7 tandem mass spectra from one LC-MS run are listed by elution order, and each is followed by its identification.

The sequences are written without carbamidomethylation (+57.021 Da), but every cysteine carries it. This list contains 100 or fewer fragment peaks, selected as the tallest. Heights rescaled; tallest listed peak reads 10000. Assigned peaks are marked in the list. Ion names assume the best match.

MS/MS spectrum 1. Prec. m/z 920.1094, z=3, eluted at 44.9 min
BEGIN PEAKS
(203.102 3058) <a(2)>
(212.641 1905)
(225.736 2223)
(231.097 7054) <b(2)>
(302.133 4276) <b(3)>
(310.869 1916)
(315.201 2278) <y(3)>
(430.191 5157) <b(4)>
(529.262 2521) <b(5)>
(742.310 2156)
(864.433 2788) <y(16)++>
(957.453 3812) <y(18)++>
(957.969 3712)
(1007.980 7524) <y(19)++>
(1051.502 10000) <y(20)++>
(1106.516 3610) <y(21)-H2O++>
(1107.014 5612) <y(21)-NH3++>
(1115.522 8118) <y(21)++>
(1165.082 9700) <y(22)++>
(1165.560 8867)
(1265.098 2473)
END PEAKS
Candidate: TEAQVQSTGEAGQDVAKEERAEEPAK
Confidence in the match: 0.90
Observed mass: 2757.306 Da | Order not shown by the fragments: T1-E2, G9-E10, A11-E23, P24-K26

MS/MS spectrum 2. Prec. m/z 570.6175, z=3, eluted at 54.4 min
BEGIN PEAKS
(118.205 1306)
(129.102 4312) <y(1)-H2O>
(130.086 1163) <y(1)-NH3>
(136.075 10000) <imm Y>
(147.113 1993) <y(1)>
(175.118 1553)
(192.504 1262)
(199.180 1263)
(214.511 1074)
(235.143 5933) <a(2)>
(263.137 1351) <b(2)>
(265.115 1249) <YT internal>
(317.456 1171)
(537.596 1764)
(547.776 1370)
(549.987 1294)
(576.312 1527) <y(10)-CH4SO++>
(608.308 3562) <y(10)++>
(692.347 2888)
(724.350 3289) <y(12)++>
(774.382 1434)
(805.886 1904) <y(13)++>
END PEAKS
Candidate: VYTMHEIDRLGM[Oxidation]TK
Confidence in the match: 0.85
Observed mass: 1708.831 Da | Order not shown by the fragments: T3-M4, H5-T13

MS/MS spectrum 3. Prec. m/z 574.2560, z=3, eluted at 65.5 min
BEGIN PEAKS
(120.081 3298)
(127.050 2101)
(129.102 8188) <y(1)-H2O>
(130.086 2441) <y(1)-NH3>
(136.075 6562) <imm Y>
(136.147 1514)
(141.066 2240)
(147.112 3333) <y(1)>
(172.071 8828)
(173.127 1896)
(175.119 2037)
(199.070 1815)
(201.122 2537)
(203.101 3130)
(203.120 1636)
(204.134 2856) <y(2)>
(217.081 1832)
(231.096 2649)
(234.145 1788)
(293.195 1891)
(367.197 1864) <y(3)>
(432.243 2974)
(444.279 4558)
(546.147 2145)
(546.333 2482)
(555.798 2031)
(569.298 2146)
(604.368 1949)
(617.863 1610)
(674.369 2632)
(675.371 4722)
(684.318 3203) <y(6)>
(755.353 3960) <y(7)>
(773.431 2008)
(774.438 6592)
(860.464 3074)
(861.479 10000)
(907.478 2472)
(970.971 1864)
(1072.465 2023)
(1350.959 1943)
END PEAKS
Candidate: ADIDYATSEADTTYGK
Confidence in the match: 0.90
Observed mass: 1719.746 Da | Order not shown by the fragments: A1-E9, D11-T13

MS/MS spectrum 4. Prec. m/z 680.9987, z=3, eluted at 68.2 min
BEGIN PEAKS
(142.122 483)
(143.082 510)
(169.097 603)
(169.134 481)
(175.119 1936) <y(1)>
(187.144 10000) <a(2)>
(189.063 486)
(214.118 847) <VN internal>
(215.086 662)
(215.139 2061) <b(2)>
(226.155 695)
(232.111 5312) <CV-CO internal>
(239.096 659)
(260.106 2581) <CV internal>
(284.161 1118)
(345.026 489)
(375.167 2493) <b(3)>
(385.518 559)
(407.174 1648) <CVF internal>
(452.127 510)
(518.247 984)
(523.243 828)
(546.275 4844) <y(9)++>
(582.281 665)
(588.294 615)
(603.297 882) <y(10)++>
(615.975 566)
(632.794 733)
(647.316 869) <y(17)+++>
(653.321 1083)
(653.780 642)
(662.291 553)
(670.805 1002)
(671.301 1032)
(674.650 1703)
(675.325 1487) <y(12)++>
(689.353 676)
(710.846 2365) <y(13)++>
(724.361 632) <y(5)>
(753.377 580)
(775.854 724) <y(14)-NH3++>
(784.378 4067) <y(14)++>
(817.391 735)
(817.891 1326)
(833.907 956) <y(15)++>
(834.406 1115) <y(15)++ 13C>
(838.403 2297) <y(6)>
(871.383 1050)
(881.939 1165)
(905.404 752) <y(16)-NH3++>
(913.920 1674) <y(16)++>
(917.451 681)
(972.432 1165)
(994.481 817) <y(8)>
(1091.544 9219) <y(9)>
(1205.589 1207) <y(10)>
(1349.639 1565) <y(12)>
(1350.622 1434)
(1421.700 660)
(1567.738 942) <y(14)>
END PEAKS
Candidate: TICVFAGSNPGVNEEYKR
Confidence in the match: 0.99
Observed mass: 2039.974 Da | Order not shown by the fragments: G7-S8, G11-V12, E14-K17

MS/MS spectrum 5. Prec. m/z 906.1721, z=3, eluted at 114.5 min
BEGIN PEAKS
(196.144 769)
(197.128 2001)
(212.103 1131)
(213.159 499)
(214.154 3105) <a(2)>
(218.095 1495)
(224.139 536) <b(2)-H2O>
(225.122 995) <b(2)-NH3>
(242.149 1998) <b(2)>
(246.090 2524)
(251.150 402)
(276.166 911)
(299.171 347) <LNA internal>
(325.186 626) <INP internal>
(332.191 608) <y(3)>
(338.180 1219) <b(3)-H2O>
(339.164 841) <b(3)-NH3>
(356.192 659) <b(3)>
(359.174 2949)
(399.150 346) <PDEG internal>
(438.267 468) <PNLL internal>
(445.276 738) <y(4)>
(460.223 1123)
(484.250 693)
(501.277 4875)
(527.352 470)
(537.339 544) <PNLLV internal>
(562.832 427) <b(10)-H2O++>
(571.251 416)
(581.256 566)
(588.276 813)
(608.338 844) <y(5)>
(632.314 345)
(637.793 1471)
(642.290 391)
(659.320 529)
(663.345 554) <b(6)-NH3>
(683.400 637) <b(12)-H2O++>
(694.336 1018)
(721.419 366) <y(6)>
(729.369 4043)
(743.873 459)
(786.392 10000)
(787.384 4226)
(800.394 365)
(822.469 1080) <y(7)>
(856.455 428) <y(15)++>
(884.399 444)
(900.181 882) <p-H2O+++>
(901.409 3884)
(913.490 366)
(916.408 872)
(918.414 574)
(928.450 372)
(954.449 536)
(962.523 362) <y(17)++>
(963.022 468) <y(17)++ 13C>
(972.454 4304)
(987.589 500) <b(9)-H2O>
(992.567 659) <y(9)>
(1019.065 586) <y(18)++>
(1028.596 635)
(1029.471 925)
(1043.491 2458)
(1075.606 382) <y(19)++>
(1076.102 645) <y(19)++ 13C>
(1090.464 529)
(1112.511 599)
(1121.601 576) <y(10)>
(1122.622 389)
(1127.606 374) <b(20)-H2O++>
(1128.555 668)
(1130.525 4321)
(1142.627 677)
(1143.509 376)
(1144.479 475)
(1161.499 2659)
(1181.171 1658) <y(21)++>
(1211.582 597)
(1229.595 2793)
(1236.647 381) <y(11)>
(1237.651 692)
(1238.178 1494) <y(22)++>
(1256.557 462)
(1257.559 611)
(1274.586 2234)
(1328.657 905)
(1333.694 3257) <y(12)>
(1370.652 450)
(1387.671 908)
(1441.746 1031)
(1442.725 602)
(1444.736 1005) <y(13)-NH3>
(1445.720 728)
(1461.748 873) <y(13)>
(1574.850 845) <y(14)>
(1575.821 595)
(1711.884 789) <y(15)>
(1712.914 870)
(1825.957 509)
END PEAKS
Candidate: QINPNLLVIHIQPDEGITLYLNAK
Confidence in the match: 0.99
Observed mass: 2715.494 Da | Order not shown by the fragments: Q1-I2, P4-N5, V8-I9, G16-I17, N22-K24

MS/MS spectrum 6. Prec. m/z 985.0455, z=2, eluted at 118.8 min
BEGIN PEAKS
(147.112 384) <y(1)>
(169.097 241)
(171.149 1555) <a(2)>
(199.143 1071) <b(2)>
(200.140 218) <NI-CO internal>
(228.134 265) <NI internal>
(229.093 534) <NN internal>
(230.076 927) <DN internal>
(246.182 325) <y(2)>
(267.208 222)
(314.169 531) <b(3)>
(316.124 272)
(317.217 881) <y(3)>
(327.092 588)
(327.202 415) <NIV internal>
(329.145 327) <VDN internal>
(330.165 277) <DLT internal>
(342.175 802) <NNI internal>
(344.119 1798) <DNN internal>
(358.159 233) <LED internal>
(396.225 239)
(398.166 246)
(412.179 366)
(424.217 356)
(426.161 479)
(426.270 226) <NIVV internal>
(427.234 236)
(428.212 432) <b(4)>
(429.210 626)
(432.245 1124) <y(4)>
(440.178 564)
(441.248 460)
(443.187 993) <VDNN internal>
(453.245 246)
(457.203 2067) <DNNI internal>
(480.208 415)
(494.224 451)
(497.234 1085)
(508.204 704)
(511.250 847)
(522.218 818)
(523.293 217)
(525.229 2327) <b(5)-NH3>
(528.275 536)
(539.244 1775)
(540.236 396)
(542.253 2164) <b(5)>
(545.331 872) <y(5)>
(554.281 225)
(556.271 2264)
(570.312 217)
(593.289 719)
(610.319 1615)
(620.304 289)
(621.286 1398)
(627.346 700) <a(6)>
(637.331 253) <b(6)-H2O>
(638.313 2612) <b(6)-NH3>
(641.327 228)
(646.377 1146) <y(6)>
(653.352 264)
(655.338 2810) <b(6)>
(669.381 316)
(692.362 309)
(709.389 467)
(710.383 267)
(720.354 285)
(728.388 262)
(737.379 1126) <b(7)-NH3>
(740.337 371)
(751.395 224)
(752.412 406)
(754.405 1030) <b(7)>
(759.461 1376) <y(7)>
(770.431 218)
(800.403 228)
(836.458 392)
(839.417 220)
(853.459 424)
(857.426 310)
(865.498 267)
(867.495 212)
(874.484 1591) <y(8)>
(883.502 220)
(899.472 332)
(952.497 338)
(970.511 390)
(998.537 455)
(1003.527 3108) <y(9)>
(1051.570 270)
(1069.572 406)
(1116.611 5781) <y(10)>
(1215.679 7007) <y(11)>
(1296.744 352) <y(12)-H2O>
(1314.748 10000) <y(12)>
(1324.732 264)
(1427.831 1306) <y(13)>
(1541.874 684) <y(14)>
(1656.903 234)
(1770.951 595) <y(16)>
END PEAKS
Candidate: VVDNNIVVLEDLTLDAVK
Confidence in the match: 0.99
Observed mass: 1968.076 Da | Order not shown by the fragments: none

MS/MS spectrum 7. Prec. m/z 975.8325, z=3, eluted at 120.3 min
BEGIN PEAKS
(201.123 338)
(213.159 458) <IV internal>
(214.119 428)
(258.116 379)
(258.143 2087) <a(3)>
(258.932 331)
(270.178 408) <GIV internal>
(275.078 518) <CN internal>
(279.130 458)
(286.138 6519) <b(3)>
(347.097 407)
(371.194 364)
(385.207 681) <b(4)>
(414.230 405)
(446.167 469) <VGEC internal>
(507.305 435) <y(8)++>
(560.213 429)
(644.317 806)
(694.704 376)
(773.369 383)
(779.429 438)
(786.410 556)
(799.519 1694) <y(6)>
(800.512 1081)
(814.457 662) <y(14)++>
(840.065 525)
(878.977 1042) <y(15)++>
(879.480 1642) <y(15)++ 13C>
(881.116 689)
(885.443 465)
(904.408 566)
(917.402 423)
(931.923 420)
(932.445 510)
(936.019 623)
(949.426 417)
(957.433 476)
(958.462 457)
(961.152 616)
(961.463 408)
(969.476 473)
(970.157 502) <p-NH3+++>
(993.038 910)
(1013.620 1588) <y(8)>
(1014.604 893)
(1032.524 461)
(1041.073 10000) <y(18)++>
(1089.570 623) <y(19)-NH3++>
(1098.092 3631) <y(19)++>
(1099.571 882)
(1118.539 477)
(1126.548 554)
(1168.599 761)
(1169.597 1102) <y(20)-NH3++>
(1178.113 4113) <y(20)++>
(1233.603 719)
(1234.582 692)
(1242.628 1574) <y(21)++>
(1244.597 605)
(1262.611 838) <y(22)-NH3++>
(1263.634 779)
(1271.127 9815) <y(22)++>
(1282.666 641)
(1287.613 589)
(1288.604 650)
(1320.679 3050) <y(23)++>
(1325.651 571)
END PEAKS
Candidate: DGIVGECNPNIEMVVIGDVDLEILRR
Confidence in the match: 0.90
Observed mass: 2924.476 Da | Order not shown by the fragments: D1-I3, P9-I11, M13-D18, V19-D20, L21-R26

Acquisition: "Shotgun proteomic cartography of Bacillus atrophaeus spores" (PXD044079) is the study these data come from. The analysed material came from Bacillus atrophaeus ATCC 9372. Sample conditions: strain: ATCC 9372; material: spores; extract: SDS-PAGE single band, trypsin digest. The enzyme used for digestion was trypsin. Acquisition instrument: Q Exactive HF.